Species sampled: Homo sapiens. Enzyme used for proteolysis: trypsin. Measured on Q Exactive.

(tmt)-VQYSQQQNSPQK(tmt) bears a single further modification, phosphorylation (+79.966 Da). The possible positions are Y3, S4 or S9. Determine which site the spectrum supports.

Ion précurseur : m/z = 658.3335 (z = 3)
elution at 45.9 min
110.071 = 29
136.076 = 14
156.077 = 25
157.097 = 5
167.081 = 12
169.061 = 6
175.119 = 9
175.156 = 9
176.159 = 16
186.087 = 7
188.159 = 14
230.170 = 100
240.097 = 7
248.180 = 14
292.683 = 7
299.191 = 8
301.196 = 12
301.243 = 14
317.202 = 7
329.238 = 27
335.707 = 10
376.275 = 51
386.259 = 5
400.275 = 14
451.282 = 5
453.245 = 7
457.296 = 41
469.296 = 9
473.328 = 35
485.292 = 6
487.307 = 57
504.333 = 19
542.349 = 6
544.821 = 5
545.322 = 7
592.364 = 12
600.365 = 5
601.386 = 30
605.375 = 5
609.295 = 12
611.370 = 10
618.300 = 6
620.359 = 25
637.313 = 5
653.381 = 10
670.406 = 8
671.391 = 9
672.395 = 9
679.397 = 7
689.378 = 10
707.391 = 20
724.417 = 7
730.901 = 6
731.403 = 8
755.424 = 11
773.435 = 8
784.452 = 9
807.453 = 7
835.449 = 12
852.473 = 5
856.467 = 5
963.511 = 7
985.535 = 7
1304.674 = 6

The signal assigned to b4 at 707.391, b5 at 835.449 and b6 at 963.511 is compatible with S9 and not with S4. For b3 at 620.359, b4 at 707.391 and b5 at 835.449, S9 gives a match and placement on Y3 gives none. S9 is the modified position, so the peptide reads (tmt)-VQYSQQQNS(ph)PQK(tmt).

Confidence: near certain
Fragment ions: 376.275 y1 | 504.333 y2 | 601.386 y3 | 301.196 y3++ | 329.238 b1 | 457.296 b2 | 620.359 b3 | 707.391 b4 | 835.449 b5 | 963.511 b6 | 487.307 y2-NH3 | 292.683 y3-NH3++ | 670.406 y4-H3PO4 | 335.707 y4-H3PO4++ | 784.452 y5-H3PO4 | 689.378 b4-H2O | 301.243 a1 | 592.364 a3 | 679.397 a4 | 807.453 a5 | 136.076 imm. Y | 230.170 whole tag